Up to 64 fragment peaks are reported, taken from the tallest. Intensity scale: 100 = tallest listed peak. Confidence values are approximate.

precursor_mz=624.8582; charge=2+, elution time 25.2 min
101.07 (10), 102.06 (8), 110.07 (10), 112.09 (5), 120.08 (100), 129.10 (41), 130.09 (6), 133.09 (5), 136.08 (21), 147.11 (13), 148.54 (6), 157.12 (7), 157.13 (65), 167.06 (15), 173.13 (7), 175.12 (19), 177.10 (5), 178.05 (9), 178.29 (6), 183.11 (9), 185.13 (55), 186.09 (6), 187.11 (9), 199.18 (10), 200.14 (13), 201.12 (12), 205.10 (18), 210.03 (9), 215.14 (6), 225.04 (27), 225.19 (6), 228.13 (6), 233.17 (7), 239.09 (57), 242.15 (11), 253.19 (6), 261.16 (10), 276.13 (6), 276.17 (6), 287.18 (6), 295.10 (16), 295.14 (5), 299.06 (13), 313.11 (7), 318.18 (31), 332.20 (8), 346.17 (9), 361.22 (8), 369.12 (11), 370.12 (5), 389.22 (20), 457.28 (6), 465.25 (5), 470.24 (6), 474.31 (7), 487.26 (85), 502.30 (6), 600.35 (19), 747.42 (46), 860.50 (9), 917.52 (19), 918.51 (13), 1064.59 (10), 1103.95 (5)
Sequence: ALFGLFIPSQR, tentative; alternatively ALFGIFIPSQR, tentative
Observed mass: 1247.702 Da
Fragment annotation under the best match: imm(Q) at 101.07, imm(R-NH3) at 112.09, imm(F) at 120.08, a2 at 157.13, y1 at 175.12, int. FG-CO at 177.10, b2 at 185.13, int. FG at 205.10, int. LF-CO at 233.17, int. LF at 261.16, int. LFG at 318.18, b3 at 332.20, a4 at 361.22, b4 at 389.22, y4-NH3 at 470.24, a5 at 474.31, y4 at 487.26, b5 at 502.30, y5 at 600.35, y6 at 747.42, y7 at 860.50, y8 at 917.52, y9 at 1064.59

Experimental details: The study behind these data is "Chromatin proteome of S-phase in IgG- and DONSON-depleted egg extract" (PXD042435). The analysed material came from Xenopus laevis. The sample: material: egg extract replicating chromatin; fraction: band 03. Proteins were digested with trypsin. Acquired on Orbitrap Fusion Lumos.